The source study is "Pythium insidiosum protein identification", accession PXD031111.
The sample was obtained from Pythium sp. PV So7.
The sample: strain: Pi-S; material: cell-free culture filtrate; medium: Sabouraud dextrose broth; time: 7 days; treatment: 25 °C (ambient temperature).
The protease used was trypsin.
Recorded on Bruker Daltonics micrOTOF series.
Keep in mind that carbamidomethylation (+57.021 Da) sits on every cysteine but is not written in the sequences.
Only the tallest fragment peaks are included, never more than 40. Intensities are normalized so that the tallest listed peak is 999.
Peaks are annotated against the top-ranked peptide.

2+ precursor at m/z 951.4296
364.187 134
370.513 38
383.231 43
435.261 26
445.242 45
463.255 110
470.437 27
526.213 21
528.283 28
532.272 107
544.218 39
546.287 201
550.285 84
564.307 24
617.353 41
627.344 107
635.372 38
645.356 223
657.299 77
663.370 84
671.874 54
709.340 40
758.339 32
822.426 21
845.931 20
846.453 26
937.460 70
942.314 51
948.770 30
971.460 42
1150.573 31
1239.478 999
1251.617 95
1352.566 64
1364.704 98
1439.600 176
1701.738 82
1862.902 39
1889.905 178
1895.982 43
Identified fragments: y7 (942.314), y10 +PSL (1239.478), y11 +L (1352.566), y12 +S (1439.600), y14 +YV (1701.738), b3 +TVY (364.187), b4 +V (463.255), b5 +S (550.285), b6 +L (663.370), b4-H2O (445.242), b5-H2O (532.272), b6-H2O (645.356), a4 (435.261), a6 (635.372)
Shortlist:
#1 TVYVSLPSLCCDECAK (probable)
PTMs: only the fixed ones | Molecular formula: C79H128N20O28S3 | Calculated monoisotopic mass: 1900.8369 Da | Precursor neutral mass: 1900.845 Da